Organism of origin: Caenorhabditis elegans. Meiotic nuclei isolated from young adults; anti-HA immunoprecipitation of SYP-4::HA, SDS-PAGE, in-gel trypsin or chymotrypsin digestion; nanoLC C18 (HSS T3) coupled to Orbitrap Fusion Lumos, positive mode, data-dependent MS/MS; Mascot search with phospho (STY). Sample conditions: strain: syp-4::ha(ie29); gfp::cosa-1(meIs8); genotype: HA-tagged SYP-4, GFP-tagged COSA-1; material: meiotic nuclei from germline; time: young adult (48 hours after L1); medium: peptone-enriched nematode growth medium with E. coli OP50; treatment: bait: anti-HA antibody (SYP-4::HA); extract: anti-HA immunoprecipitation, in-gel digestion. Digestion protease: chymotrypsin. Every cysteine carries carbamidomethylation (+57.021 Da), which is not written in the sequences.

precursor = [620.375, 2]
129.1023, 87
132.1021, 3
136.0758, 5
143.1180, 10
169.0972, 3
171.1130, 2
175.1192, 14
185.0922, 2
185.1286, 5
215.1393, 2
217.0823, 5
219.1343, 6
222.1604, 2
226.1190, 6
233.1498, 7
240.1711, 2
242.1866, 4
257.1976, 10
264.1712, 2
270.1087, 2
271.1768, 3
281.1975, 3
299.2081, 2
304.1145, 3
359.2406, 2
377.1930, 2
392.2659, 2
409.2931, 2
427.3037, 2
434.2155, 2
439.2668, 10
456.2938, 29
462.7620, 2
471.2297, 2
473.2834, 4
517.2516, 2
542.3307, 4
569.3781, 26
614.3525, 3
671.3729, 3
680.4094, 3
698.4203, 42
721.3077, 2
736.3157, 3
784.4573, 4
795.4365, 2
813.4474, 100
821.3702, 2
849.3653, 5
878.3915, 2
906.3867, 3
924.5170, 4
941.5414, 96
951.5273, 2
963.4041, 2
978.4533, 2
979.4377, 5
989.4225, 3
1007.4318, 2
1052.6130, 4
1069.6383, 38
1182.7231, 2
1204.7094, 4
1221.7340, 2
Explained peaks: 813.4474: y7 | 941.5414: y8 | 698.4203: y6 | 1069.6383: y9 | 456.2938: y4 | 569.3781: y5 | 175.1192: y1 | 143.1180: a2 | 439.2668: y4-NH3 | 257.1976: KK internal | 185.1286: AI internal | 784.4573: b7 | 542.3307: b5 | 1052.6130: y9-NH3 | 242.1866: LK internal | 924.5170: y8-NH3 | 271.1768: y2-NH3 | 680.4094: y6-H2O | 281.1975: b3-H2O | 671.3729: b6 | 169.0972: PA internal | 171.1130: b2 | 427.3037: b4 | 359.2406: y3 | 1182.7231: y10 | 409.2931: b4-H2O | 462.7620: y8-NH3^2+ | 299.2081: b3 | 795.4365: y7-H2O
What it could be:
- GLKKDELPAIR, 99%
Calculated monoisotopic mass: 1238.7347 Da
Bonds covered: 9 of 10
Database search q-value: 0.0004
Protein match: Protein disulfide-isomerase 2 (pdi-2, Q17770)
Residues: 302-312
Species: Caenorhabditis elegans
Precursor neutral mass: 1238.735 Da
Stretches of unproven order: A9-I10